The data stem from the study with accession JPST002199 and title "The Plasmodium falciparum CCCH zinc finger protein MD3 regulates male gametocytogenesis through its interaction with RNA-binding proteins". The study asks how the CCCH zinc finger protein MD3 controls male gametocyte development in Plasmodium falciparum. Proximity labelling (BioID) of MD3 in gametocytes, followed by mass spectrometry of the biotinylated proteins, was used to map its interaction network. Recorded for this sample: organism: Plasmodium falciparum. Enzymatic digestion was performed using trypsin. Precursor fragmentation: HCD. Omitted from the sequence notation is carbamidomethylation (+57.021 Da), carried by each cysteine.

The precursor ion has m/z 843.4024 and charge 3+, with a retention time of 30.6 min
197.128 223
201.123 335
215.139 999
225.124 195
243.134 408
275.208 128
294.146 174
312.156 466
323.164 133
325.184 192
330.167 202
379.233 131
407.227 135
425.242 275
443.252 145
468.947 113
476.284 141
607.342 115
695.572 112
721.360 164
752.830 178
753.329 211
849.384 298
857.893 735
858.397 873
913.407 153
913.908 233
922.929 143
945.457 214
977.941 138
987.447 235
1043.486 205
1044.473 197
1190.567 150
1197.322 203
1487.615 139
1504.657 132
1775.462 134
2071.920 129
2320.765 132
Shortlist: {"EISLLEEPLNENSDSHNMSNKK": "90%"}
Chemical formula: C104H170N30O41S
Monoisotopic mass: 2527.1860 Da
Precursor error: -0.3 ppm
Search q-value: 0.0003
Observed mass: 2527.185 Da
Fragment annotation: y2 +KK 275.208; y4 +SN 476.284; y6 +NM 721.360; y8 +SH 945.457; y13 1504.657; y13^2+ 752.830; y15^2+ +PL 857.893; y18^2+ +LEE 1043.486; b2 +EI 243.134; b3 +S 330.167; b4 +L 443.252; y13-17 1487.615; y15-17^2+ 849.384; y16-18^2+ 913.407; y16-17^2+ 913.908; y17-18^2+ 977.941; b2-18 225.124; b3-18 312.156; b4-18 425.242; a2 215.139; internal IS 201.123; y13^2+ isotope 753.329; y15^2+ isotope 858.397